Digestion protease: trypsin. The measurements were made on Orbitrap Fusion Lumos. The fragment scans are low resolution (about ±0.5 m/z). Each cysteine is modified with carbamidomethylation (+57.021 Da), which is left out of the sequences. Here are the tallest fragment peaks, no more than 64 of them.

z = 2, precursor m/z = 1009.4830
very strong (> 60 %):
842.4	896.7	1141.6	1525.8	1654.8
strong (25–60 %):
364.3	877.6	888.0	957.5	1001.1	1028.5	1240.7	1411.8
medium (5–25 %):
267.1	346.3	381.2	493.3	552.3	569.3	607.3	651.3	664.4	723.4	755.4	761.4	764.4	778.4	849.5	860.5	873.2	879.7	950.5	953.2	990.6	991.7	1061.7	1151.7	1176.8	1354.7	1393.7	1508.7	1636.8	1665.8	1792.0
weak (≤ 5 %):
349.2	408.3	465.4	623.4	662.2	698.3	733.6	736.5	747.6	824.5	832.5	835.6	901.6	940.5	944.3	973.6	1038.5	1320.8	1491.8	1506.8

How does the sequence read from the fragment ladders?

Given a precursor m/z of 1009.4830 and a charge of 2+, the neutral mass equals 2016.951 Da.

y series from the C-terminal end, starting value H2O + H+ (19.018):
y(n) 349.2: +330.2 = a stretch of undetermined residues
y(n) 569.3: +220.1 = a gap consistent with G + Y
y(n) 698.3: +129.0 = E
y(n) 755.4: +57.1 = G
y(n) 842.4: +87.0 = S
y(n) 957.5: +115.1 = D
y(n) 1028.5: +71.0 = A
y(n) 1141.6: +113.1 = L/I
y(n) 1240.7: +99.1 = V
y(n) 1354.7: +114.0 = N
y(n) 1411.8: +57.1 = G
y(n) 1525.8: +114.0 = N
y(n) 1654.8: +129.0 = E
y(n) 1792.0: +137.2 = H
MH+ minus the last y ion: 226.0 = a gap consistent with E + P, or L/I + L/I

b ions, from the N-terminus, starting at a proton (1.007):
b(n) 364.3: +363.3 = a stretch of undetermined residues
b(n) 493.3: +129.0 = E
b(n) 607.3: +114.0 = N
b(n) 664.4: +57.1 = G
b(n) 778.4: +114.0 = N
b(n) 877.6: +99.2 = V
b(n) 990.6: +113.0 = L/I
b(n) 1061.7: +71.1 = A
b(n) 1176.8: +115.1 = D
b(n) 1320.8: +144.0 = a gap consistent with G + S
b(n) 1506.8: +186.0 = a gap consistent with W, or A + D, or E + G, or S + V

Across the two ladders, b 1506.8 to the complement of y 569.3: 57.1 = G
Across the two ladders, b 1506.8 to the complement of y 349.2: 163.0 = Y

These singly charged ions give only part of the sequence: [226.0]HENGNVLADSGEGY[330.2]. I and L are not distinguished.

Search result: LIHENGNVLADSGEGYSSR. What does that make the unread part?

- LI: calculated 226.168, observed 226.0
- SSR: calculated 330.165, observed 330.2
The peptide's calculated mass is 2016.950 Da.

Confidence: 99%
Peak identities:
- b3-H2O, 346.3
- y3, 349.2
- b3, 364.3
- a4, 465.4
- b4, 493.3
- y5-NH3, 552.3
- y5, 569.3
- b5, 607.3
- b6, 664.4
- y6, 698.3
- y7, 755.4
- b7-NH3, 761.4
- b7, 778.4
- y8-H2O, 824.5
- b16²⁺, 835.6
- y8, 842.4
- a8, 849.5
- b8-NH3, 860.5
- b8, 877.6
- y17²⁺, 896.7
- y9-NH3, 940.5
- y18²⁺, 953.2
- y9, 957.5
- b9-NH3, 973.6
- b9, 990.6
- y10, 1028.5
- b10, 1061.7
- y11, 1141.6
- b11, 1176.8
- y12, 1240.7
- b13, 1320.8
- y13, 1354.7
- y14-H2O, 1393.7
- y14, 1411.8
- b15, 1506.8
- y15-NH3, 1508.7
- y15, 1525.8
- y16-H2O, 1636.8
- y16, 1654.8
- y17, 1792.0